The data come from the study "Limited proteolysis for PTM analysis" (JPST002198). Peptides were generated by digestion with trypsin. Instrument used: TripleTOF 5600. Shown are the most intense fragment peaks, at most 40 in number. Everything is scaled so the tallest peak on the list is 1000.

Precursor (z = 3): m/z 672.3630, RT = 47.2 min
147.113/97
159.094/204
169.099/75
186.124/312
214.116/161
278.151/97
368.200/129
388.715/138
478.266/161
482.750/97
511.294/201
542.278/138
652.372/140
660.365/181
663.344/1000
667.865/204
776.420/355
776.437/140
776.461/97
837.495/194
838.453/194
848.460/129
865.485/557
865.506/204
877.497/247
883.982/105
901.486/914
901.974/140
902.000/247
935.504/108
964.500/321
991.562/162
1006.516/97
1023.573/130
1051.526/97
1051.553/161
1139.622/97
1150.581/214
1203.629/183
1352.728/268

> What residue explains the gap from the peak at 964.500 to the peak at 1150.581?
The interval measures 186.081 and matches tryptophan (W), residue mass 186.079.

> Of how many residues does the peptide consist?
18 residues in total.

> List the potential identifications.
- NVGDRPLLWSTLGQSLMK: 99%

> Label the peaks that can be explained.
147.113 y1 | 159.094 imm. W | 186.124 a2 | 214.116 b2 | 278.151 y2 | 368.200 b7-NH3^2+ | 388.715 y7^2+ | 478.266 y4 | 482.750 y9^2+ | 542.278 b5 | 663.344 y6 | 667.865 b12-H2O^2+ | 776.437 y7 | 848.460 b8-NH3 | 865.485 b8 | 877.497 y8 | 901.486 y16^2+ | 964.500 y9 | 1023.573 a9 | 1051.553 b9 | 1150.581 y10 | 1352.728 b12

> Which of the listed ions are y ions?
y1, y2, y4, y6, y7, y8, y9, y10 and y16.

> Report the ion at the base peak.
The m/z 663.344 peak is y6, meaning the last 6 residues (GQSLMK), charge 1+.

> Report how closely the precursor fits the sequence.
The calculated m/z equals 672.3629; accordingly, the error equals +0.1 ppm.